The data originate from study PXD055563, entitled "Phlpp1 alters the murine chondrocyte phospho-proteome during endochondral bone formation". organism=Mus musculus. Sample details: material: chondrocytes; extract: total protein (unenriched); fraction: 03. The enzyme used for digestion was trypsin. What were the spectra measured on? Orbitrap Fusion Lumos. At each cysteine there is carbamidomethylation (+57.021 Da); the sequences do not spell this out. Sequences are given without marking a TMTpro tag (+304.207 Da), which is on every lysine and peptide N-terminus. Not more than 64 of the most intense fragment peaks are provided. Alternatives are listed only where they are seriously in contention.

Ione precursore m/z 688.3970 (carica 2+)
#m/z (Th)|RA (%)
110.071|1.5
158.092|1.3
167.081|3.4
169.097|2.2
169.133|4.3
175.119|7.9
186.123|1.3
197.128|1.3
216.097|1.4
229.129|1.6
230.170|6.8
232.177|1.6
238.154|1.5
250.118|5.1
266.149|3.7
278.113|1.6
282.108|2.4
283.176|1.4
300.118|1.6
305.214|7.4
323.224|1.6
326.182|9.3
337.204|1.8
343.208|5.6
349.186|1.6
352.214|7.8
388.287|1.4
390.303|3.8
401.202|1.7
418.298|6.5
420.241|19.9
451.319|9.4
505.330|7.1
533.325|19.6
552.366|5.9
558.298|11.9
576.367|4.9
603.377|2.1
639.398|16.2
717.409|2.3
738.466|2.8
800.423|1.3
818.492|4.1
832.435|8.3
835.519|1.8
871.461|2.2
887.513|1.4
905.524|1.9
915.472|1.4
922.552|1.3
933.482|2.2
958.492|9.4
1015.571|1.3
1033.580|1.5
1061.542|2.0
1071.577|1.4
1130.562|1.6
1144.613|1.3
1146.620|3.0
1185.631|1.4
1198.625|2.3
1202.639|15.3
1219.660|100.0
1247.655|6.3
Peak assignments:
* 175.119 = y1+ +R
* 343.208 = y3+ +PA
* 558.298 = y5+ +SQ
* 800.423 = y7+ +LE
* 871.461 = y8+ +A
* 958.492 = y9+ +S
* 418.298 = b1+ +I
* 505.330 = b2+ +S
* 576.367 = b3+ +A
* 818.492 = b5+ +LE
* 905.524 = b6+ +S
* 1033.580 = b7+ +Q
* 158.092 = y1-NH3+
* 229.129 = y2-NH3+
* 326.182 = y3-NH3+
* 887.513 = b6-H2O+
* 1015.571 = b7-H2O+
* 390.303 = a1+
* 401.202 = int. SALE
* 305.214 = tag ion
Call: ISALESQPAR [very strong, 99%]
Modified residues: only the fixed ones; Monoisotopic mass: 1374.7792 Da; Error: +0.2 ppm; Explained intensity: 25%; Backbone bonds with an ion: 7 of 9; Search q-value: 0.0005; Taxon: Mus musculus